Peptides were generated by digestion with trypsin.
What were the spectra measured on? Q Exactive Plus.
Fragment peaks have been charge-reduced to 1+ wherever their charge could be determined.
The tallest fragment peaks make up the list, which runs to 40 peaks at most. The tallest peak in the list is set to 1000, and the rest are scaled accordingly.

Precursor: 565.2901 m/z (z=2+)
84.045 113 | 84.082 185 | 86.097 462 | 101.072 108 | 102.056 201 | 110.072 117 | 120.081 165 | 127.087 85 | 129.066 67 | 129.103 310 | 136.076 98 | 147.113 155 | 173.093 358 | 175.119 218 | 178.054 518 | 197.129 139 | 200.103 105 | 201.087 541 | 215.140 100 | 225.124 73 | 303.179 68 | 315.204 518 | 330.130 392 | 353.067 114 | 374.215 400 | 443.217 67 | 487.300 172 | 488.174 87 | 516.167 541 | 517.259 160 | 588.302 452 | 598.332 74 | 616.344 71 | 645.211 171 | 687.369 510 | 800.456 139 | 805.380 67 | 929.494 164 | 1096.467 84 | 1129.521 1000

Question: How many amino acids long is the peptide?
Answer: A total of 11 residues.

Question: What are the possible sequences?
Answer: AEEIVASDPAK
Reliability: near certain
Competing matches: none

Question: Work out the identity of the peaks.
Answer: {"y1": 147.11, "y3": 315.20, "y5": 517.26, "y6": 588.30, "y7": 687.37, "y8": 800.46, "y9": 929.49, "b2": 201.09, "b3": 330.13, "b4": 443.22, "y1-H2O": 129.10, "a2": 173.09, "Imm-E-H2O": 84.05, "Imm-K-NH3": 84.08, "Imm-L/I": 86.10, "Imm-E": 102.06}

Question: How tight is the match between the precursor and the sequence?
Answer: Using the theoretical m/z of 565.2904, one obtains an error of -0.5 ppm.